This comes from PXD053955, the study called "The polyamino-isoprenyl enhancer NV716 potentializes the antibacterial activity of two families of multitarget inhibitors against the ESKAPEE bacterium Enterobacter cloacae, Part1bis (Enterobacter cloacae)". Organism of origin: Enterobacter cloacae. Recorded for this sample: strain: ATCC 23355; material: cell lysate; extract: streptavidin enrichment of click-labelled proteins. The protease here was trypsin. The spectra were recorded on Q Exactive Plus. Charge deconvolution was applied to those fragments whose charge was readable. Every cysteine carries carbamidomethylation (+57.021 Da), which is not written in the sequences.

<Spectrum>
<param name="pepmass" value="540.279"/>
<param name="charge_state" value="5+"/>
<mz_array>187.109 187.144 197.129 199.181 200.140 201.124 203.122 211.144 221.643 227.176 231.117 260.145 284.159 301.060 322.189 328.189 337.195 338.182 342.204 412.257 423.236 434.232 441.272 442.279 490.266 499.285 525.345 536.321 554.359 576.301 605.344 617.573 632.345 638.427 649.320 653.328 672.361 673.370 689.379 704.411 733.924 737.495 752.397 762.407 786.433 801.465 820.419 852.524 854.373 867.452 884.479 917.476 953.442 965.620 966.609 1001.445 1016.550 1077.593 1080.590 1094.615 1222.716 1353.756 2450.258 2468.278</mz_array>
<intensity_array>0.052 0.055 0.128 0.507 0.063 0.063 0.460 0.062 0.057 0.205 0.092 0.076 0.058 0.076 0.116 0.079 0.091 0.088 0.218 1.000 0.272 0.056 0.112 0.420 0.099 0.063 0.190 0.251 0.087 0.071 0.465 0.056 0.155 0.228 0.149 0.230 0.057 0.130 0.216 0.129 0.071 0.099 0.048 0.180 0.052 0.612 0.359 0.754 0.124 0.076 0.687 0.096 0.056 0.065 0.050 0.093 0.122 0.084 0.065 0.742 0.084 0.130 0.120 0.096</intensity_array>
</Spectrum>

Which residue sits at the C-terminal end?
Residue: arginine (R).

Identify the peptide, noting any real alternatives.
MVVDTHTANDFIMKPLPNHLFTR
Confidence: 99%

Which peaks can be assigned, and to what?
a2: 203.122
b2: 231.117
y5-H2O++: 328.189
y5++: 337.195
y3: 423.236
y7-NH3++: 434.232
y8++: 499.285
y4: 536.321
y17+++: 672.361
y12++: 733.924
y7-NH3: 867.452
y7: 884.479
y9-NH3: 1077.593
y9: 1094.615
y10: 1222.716
y11: 1353.756
y21-NH3: 2450.258

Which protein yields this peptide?
Arginine deiminase (arcA_2, A0A144J8V4), residues 135 to 157 (shared; other genes: 2).

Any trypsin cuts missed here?
Zero missed sites.

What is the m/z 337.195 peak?
mz=337.195; ion=y5++; description=the last 5 residues (HLFTR), charge 2+

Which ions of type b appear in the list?
b2.